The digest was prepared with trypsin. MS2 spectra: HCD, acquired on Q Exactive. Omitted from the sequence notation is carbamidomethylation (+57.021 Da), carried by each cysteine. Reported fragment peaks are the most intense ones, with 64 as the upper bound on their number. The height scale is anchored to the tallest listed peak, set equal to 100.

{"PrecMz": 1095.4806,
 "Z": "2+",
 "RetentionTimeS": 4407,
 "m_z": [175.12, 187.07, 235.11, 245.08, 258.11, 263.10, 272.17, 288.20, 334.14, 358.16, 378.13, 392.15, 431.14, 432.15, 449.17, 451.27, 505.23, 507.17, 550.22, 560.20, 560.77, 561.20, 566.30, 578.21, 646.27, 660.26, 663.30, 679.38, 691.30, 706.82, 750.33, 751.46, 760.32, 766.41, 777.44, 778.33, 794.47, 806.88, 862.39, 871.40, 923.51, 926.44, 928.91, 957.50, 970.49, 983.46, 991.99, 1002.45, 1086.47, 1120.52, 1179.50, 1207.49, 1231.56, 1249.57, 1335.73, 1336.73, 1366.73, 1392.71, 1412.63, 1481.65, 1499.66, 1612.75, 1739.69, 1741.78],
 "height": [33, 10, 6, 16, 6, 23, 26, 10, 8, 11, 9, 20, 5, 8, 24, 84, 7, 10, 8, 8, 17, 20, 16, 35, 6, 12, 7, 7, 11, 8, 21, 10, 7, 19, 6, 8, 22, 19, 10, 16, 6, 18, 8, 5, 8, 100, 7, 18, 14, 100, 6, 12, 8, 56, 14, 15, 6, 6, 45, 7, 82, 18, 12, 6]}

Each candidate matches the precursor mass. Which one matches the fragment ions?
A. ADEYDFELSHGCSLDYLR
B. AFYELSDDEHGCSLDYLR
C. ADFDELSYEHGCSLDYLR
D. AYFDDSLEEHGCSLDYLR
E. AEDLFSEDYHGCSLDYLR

Select C (ADFDELSYEHGCSLDYLR). Totals of matched b and y ions: 14 for A, 13 for B, 29 for C, 14 for D and 13 for E.

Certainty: almost certain, 99%
Peak identities: y1 (175.12), b2 (187.07), internal DF-CO (235.11), internal DE (245.08), internal DF (263.10), y2 (288.20), b3 (334.14), internal DEL (358.16), internal DFD (378.13), internal FDE (392.15), b4 (449.17), y3 (451.27), internal FDEL (505.23), internal DFDE (507.17), a5 (550.22), b5-H2O (560.20), y9^2 (560.77), y4 (566.30), b5 (578.21), a6 (663.30), y5 (679.38), b6 (691.30), y11^2 (706.82), y12^2 (750.33), b7-H2O (760.32), y6 (766.41), b7 (778.33), y13^2 (806.88), y14-H2O^2 (862.39), y14^2 (871.40), y7 (926.44), y15^2 (928.91), y8 (983.46), y16^2 (1002.45), precursor-H2O^2 (1086.47), y9 (1120.52), a10 (1179.50), b10 (1207.49), y10-H2O (1231.56), y10 (1249.57), y11 (1412.63), y12-H2O (1481.65), y12 (1499.66), y13 (1612.75), b15 (1739.69), y14 (1741.78)